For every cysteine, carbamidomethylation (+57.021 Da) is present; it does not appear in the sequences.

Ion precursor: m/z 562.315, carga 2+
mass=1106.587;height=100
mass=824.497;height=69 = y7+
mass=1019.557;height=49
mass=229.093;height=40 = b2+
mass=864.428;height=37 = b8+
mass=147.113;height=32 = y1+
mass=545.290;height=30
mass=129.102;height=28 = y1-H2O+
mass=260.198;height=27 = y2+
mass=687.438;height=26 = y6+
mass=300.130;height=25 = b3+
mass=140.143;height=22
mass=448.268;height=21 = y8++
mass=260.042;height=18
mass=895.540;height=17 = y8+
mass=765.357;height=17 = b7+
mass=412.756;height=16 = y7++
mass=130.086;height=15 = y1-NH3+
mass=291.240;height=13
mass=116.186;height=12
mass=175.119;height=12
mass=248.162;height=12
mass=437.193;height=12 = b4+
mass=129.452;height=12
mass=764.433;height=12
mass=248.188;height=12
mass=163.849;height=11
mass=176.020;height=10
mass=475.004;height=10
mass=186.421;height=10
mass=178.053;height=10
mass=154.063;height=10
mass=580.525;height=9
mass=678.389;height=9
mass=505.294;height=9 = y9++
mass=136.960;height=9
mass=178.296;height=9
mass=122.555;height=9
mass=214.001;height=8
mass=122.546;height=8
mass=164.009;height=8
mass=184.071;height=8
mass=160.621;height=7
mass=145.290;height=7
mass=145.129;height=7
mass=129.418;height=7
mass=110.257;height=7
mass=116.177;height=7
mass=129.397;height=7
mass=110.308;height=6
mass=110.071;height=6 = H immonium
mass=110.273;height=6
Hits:
1) NNAHSIQVLK | confident, 99%
Mods: none | Formula: C48H82N16O15 | Calculated mass: 1122.6146 Da | Explained intensity: 44% | Bond coverage: 7 of 9 | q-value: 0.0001 | Protein's organism: Mus musculus | Measured neutral mass: 1122.615 Da | Order not fixed by the main ion series: S5-Q7

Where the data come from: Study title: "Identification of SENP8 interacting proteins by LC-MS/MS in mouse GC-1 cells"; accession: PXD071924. Organism: Mus musculus. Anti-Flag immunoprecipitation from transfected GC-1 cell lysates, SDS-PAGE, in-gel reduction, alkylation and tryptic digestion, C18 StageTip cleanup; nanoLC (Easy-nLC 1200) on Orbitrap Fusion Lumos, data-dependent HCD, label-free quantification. Experimental condition: strain: GC-1 spermatogonial cell line; material: cell lysate; genotype: Flag-SENP8 overexpression; extract: anti-Flag immunoprecipitation, in-gel digest. Proteolytic enzyme: trypsin. Mass spectrometer: Orbitrap Fusion Lumos. Peaks come from MaxQuant's processed lists, in which most multiply charged fragments are given as 1+.